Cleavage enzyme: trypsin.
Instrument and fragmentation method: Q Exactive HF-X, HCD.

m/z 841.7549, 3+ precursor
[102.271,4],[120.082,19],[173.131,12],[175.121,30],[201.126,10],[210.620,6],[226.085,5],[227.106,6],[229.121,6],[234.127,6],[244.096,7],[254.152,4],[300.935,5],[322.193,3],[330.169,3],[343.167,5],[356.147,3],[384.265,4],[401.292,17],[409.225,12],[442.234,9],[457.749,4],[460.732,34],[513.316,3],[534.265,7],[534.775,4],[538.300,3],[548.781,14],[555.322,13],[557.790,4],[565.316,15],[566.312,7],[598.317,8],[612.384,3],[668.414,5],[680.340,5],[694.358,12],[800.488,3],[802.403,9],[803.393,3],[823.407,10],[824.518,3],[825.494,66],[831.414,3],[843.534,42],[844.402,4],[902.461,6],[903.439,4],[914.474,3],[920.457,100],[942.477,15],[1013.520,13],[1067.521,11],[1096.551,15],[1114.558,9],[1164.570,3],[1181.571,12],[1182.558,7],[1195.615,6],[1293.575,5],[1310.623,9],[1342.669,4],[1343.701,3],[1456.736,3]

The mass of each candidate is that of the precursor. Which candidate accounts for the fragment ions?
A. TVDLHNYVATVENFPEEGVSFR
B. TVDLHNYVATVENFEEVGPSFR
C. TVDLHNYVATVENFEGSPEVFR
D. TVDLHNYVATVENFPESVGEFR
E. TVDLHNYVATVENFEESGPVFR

Candidate A, TVDLHNYVATVENFPEEGVSFR.

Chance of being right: 99%
Fragment assignments: 175.121 is y1+ +R, 322.193 is y2+ +F, 409.225 is y3+ +S, 565.316 is y5+ +GV, 694.358 is y6+ +E, 823.407 is y7+ +E, 920.457 is y8+ +P, 460.732 is y8++, 1067.521 is y9+ +F, 534.265 is y9++, 1181.571 is y10+ +N, 1310.623 is y11+ +E, 201.126 is b2+ +TV, 680.340 is b6+, 942.477 is b8+ +YV, 1013.520 is b9+ +A, 1114.558 is b10+ +T, 557.790 is b10++, 1342.669 is b12+ +VE, 1456.736 is b13+ +N, 802.403 is b14++ +F, 902.461 is y8-H2O+, 903.439 is y8-NH3+, 1293.575 is y11-NH3+, 1096.551 is b10-H2O+, 548.781 is b10-H2O++, 1195.615 is b11-H2O+, 598.317 is b11-H2O++, 173.131 is a2+, 226.085 is int(EN-H2O), 227.106 is int(PE), 229.121 is int(DL), 244.096 is int(EN), 330.169 is int(TVE), 343.167 is int(VEN), 356.147 is int(PEE), 120.082 is imm F